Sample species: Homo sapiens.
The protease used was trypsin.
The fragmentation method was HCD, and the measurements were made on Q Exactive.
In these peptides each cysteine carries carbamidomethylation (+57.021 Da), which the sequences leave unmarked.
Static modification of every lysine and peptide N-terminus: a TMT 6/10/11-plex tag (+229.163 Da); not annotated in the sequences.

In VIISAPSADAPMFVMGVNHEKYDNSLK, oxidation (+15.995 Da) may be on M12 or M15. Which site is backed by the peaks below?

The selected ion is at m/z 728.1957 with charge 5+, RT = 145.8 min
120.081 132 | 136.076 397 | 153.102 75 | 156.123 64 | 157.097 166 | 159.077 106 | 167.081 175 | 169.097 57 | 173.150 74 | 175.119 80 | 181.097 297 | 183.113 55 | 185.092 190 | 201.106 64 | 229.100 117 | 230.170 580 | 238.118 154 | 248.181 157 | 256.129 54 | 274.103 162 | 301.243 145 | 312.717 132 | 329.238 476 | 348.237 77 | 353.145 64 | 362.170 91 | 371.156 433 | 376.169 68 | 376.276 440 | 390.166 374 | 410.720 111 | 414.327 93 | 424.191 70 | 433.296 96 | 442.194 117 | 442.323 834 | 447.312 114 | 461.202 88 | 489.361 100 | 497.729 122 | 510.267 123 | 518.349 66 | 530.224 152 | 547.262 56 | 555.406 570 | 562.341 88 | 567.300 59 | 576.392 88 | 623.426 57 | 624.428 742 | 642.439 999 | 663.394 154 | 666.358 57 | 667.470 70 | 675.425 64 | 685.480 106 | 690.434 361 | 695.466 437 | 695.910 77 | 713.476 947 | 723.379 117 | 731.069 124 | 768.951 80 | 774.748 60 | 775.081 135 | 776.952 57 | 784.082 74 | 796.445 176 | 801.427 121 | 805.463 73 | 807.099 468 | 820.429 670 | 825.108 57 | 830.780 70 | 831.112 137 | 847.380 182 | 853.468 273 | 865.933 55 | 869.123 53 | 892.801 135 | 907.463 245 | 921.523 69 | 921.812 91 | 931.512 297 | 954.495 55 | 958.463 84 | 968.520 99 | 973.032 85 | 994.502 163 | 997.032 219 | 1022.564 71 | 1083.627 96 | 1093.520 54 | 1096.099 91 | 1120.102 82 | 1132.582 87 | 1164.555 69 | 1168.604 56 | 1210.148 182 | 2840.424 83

On the basis of y13++ at 997.032 and y15++ at 1120.102, the site that fits is M12, not M15. The site is M12: VIISAPSADAPM[Oxidation]FVMGVNHEKYDNSLK.

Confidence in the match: confident
Labelled peaks: 120.081 (imm(F)) | 136.076 (imm(Y)) | 157.097 (int. GV) | 159.077 (int. SA) | 167.081 (int. PS-H2O) | 169.097 (int. AP) | 185.092 (int. PS) | 230.170 (tag ion) | 238.118 (int. SAP-H2O) | 256.129 (int. SAP) | 274.103 (int. SAD) | 301.243 (a1+) | 329.238 (b1+) | 371.156 (int. PSAD) | 376.276 (y1+) | 414.327 (a2+) | 442.194 (int. PSADA) | 442.323 (b2+) | 489.361 (y2+) | 555.406 (b3+) | 576.392 (y3+) | 624.428 (b4-H2O+) | 642.439 (b4+) | 663.394 (y7++) | 685.480 (a5+) | 690.434 (y4+) | 695.466 (b5-H2O+) | 713.476 (b5+) | 796.445 (y9++) | 805.463 (y5+) | 853.468 (y10++) | 931.512 (y12++) | 968.520 (y6+) | 997.032 (y13++) | 1083.627 (b9+) | 1120.102 (y15++)